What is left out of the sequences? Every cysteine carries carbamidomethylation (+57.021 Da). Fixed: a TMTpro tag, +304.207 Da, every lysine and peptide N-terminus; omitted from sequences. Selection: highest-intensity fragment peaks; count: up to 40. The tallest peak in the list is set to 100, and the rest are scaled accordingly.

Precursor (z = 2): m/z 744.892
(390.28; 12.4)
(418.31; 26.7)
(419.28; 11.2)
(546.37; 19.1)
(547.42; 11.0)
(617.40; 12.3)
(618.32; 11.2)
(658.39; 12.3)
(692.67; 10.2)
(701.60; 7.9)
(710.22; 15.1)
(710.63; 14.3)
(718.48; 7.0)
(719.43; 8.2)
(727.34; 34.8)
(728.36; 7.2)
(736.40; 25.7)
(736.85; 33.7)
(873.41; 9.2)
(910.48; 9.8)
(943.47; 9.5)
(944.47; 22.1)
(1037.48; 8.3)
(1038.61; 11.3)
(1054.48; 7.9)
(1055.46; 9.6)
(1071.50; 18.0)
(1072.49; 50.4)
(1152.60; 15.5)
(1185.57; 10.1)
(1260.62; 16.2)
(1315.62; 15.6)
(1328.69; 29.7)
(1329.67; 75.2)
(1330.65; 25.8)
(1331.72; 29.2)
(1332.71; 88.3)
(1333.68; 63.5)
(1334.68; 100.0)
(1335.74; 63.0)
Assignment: LQAEYQNYR
Conf.: 0.90
Modifications: only the fixed ones
Formula: C60[13C]7H102N16[15N]2O20
Share of listed intensity explained: 16%
Cleavages seen: 4 of 8
Protein match: Protein GrpE (grpE, A0A291QC18)
Location: 79-87
Observed mass: 1487.769 Da
Stretches of unproven order: E4-Q6, N7-R9
Assignments:
(390.28; 12.4) "a_1"
(418.31; 26.7) "b_1"
(419.28; 11.2) "unknown"
(546.37; 19.1) "b_2"
(547.42; 11.0) "unknown"
(617.40; 12.3) "b_3"
(618.32; 11.2) "unknown"
(658.39; 12.3) "unknown"
(692.67; 10.2) "unknown"
(701.60; 7.9) "unknown"
(710.22; 15.1) "unknown"
(710.63; 14.3) "unknown"
(718.48; 7.0) "a_4"
(719.43; 8.2) "unknown"
(727.34; 34.8) "unknown"
(728.36; 7.2) "unknown"
(736.40; 25.7) "unknown"
(736.85; 33.7) "prec-17(2+)"
(873.41; 9.2) "unknown"
(910.48; 9.8) "unknown"
(943.47; 9.5) "y_7"
(944.47; 22.1) "unknown"
(1037.48; 8.3) "b_6"
(1038.61; 11.3) "unknown"
(1054.48; 7.9) "y_8-17"
(1055.46; 9.6) "unknown"
(1071.50; 18.0) "y_8"
(1072.49; 50.4) "unknown"
(1152.60; 15.5) "unknown"
(1185.57; 10.1) "unknown"
(1260.62; 16.2) "unknown"
(1315.62; 15.6) "unknown"
(1328.69; 29.7) "unknown"
(1329.67; 75.2) "unknown"
(1330.65; 25.8) "unknown"
(1331.72; 29.2) "unknown"
(1332.71; 88.3) "unknown"
(1333.68; 63.5) "unknown"
(1334.68; 100.0) "unknown"
(1335.74; 63.0) "unknown"

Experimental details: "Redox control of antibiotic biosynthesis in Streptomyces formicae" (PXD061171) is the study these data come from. The sample was obtained from Streptomyces formicae. Sample conditions: material: whole-cell biomass; medium: SFM agar; time: 5 days growth. For digestion, trypsin was used. Fragmentation was carried out by CID, with Orbitrap Eclipse as the instrument. Expect fragment mass errors of up to 0.5 m/z.